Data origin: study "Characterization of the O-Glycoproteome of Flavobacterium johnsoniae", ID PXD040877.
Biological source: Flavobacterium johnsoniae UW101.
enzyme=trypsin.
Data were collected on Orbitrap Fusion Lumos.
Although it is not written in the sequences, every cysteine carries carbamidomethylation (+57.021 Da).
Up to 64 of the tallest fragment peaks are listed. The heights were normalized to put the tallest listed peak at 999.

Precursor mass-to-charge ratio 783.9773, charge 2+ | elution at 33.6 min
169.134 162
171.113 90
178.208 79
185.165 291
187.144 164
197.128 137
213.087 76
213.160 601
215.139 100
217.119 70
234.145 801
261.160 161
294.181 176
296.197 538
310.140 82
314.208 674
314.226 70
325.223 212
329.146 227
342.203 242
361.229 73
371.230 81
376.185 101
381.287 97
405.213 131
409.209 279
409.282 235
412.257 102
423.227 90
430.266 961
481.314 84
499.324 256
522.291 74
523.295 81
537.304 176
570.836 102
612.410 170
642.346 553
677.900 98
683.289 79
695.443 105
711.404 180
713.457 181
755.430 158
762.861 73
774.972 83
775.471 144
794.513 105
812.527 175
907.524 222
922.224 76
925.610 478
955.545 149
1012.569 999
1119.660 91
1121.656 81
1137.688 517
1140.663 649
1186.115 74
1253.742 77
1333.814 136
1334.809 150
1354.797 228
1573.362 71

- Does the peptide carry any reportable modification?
  No, none.

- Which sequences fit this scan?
  VLTIKGTVLPDPVKS
Confidence: secure

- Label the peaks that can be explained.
  169.134 int. PV-CO; 185.165 a2; 187.144 int. LT-CO; 197.128 int. PV; 213.087 int. PD; 213.160 b2; 215.139 int. LT; 217.119 y2-NH3; 234.145 y2; 296.197 b3-H2O; 310.140 int. PDP; 314.208 b3; 325.223 int. PVK; 371.230 int. GTVL; 409.209 int. PDPV; 409.282 b4-H2O; 412.257 y4-H2O; 423.227 int. LPDP; 430.266 y4; 537.304 int. PDPVK; 570.836 y11++; 612.410 b6; 642.346 y6; 677.900 y13++; 695.443 b7-H2O; 713.457 b7; 755.430 y7; 774.972 prec-H2O++; 775.471 prec-NH3++; 794.513 b8-H2O; 812.527 b8; 925.610 b9; 955.545 y9; 1012.569 y10; 1137.688 b11; 1140.663 y11; 1253.742 y12; 1333.814 b13; 1334.809 b13 isotope; 1354.797 y13

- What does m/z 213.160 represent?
  Ion b2 is the peak at m/z 213.160: the first 2 residues (VL), charge 1+.

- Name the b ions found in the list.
  b2, b3, b6, b7, b8, b9, b11 and b13.

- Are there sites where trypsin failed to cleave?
  2, namely after K5 and K14.